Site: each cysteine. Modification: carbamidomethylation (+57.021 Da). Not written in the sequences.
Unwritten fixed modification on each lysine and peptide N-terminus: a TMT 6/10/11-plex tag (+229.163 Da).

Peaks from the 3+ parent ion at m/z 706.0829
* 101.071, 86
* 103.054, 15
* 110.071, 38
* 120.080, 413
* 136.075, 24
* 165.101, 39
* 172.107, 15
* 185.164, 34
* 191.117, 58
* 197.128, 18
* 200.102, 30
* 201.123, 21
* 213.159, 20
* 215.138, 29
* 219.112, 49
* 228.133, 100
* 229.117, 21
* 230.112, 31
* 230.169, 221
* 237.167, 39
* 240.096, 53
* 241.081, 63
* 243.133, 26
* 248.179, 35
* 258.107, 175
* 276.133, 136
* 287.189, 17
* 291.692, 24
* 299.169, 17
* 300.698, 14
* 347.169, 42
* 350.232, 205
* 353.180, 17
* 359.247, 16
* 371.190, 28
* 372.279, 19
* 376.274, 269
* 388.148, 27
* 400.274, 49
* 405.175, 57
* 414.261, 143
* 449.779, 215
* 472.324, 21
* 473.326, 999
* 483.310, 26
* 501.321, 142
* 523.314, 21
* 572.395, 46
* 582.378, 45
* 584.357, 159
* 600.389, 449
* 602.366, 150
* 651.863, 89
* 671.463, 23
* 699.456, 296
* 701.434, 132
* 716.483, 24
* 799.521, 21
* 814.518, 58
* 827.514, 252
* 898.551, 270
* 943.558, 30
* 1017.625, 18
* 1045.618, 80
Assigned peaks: 376.274 -> y1 +K; 473.326 -> y2 +P; 237.167 -> y2^2; 602.366 -> y3 +E; 701.434 -> y4 +V; 814.518 -> y5 +L; 943.558 -> y6 +E; 287.189 -> b1 +G; 400.274 -> b2 +L; 501.321 -> b3 +T; 600.389 -> b4 +V; 699.456 -> b5 +V; 827.514 -> b6 +Q; 898.551 -> b7 +A; 1045.618 -> b8 +F; 359.247 -> y1-NH3; 584.357 -> y3-H2O; 483.310 -> b3-H2O; 582.378 -> b4-H2O; 372.279 -> a2; 572.395 -> a4; 671.463 -> a5; 799.521 -> a6; 1017.625 -> a8; 172.107 -> int QA-CO; 185.164 -> int LV-CO; 191.117 -> int AF-CO; 197.128 -> int LT-H2O; 200.102 -> int QA; 201.123 -> int TV; 213.159 -> int LV; 215.138 -> int LT; 219.112 -> int AF; 228.133 -> int VQ; 229.117 -> int VE; 230.112 -> int QE-CO; 240.096 -> int QE-H2O; 243.133 -> int EL; 258.107 -> int QE; 276.133 -> int FQ; 299.169 -> int VQA; 347.169 -> int QAF; 353.180 -> int QEL-H2O; 371.190 -> int QEL; 405.175 -> int FQE; 101.071 -> Imm-Q; 120.080 -> Imm-F; 230.169 -> whole tag
Likeliest peptide: GLTVVQAFQELVEPK
Match confidence: firm
Modifications: only the fixed ones; Calculated monoisotopic mass: 2115.2345 Da; Explained intensity: 84%; Backbone bonds with an ion: 14 of 14; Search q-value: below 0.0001; From protein: Farnesyl pyrophosphate synthase (Fdps, Q920E5); Neutral mass: 2115.227 Da

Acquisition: Sample source (organism): Mus musculus. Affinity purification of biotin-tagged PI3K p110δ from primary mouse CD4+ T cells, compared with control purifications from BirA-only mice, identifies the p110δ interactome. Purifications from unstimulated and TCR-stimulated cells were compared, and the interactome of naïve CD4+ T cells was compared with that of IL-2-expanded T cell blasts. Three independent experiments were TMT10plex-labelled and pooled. Sample details: material: CD4+ T cell blasts; extract: streptavidin affinity purification; mixed: p110δ-AviTag vs control pull-down, unstimulated vs TCR-stimulated. Protein digestion was performed with trypsin. Instrument = Q Exactive Plus; fragmentation = HCD.